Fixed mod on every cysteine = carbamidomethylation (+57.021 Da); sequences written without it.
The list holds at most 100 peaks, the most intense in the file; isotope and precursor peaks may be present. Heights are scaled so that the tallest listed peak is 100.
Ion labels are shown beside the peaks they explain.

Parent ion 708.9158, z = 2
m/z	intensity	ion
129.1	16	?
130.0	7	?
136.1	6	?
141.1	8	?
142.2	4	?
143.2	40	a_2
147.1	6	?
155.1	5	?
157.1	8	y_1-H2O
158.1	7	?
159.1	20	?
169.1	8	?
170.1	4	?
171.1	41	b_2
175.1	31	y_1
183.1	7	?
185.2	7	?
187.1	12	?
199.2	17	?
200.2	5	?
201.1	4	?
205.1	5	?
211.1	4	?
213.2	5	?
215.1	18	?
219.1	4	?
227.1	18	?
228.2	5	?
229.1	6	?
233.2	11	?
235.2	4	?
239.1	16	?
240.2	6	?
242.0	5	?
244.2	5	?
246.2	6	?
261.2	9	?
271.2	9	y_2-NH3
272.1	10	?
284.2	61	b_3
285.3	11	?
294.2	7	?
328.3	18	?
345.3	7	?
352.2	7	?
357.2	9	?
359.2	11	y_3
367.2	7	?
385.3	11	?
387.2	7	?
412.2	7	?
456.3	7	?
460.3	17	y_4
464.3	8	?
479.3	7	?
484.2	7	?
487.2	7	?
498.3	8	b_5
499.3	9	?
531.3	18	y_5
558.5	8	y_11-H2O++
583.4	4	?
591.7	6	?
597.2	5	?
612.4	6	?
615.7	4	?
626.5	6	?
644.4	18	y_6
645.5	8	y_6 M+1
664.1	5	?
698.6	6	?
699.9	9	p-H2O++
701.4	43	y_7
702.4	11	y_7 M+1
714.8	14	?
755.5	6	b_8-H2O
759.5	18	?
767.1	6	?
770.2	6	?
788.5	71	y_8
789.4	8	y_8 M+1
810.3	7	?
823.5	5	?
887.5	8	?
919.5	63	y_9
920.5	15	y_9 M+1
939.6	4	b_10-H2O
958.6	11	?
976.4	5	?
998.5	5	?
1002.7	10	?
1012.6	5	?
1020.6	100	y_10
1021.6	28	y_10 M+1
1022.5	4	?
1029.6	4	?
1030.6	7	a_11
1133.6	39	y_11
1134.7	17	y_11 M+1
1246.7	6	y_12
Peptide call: GILLTMSGLATALR
Confidence: very high, 99%
PTMs: none
Molecular formula: C62H113N17O18S
Monoisotopic mass: 1415.8170 Da
Error: +0.0 ppm
Bond coverage: 11 of 13
Protein's organism: Mycolicibacterium smegmatis
Measured neutral mass: 1415.817 Da
Order not fixed by the main ion series: G1-I2, A12-L13

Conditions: Taxon: Mycolicibacterium smegmatis. Sample conditions: material: whole cells; medium: Middlebrook 7H9; time: mid-exponential phase (OD600 0.8); genotype: nagA deletion mutant. Digest: trypsin. Data acquired on Orbitrap Fusion. Low-resolution MS/MS; allow 0.5 m/z on fragment masses.